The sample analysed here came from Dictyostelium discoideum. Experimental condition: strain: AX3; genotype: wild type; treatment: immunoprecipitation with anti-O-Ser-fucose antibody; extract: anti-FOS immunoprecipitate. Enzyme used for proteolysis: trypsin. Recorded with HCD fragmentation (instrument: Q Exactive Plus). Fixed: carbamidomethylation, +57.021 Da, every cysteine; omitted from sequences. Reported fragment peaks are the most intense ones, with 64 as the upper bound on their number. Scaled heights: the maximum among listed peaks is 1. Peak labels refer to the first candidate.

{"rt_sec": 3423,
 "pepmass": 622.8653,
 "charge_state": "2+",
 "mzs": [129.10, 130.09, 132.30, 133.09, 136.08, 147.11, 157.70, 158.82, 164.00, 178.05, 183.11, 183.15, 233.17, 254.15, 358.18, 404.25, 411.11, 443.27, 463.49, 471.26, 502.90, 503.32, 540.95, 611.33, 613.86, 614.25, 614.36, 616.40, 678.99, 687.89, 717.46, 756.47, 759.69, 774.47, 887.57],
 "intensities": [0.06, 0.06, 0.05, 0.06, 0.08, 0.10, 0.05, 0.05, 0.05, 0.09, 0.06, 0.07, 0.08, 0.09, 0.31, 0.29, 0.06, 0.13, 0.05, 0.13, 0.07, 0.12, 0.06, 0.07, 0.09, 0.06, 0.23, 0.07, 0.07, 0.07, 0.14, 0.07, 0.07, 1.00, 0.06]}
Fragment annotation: y8 = 774.47 | b3 = 358.18 | y4 = 404.25 | prec-NH3++ = 614.36 | y7 = 717.46 | b4 = 471.26 | a4 = 443.27 | y5 = 503.32 | y1 = 147.11 | prec-H2O++ = 613.86 | b6-H2O = 611.33 | y6 = 616.40 | y8-H2O = 756.47 | a2 = 183.11 | y9 = 887.57 | y1-H2O = 129.10 | y1-NH3 = 130.09
Putative peptide: [Gln->pyro-Glu]-QVFLGTIVSGLK, 99%
Modified residues: cyclisation to pyroglutamate on the N-terminus; Molecular formula: C59H97N13O16; Theoretical neutral mass: 1243.7176 Da; Precursor mass error: -1.3 ppm; Intensity explained: 72%; Cleavages seen: 7 of 11; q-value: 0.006; Taxon: Dictyostelium discoideum; Residues the ladder does not order: Q1-F3, S9-L11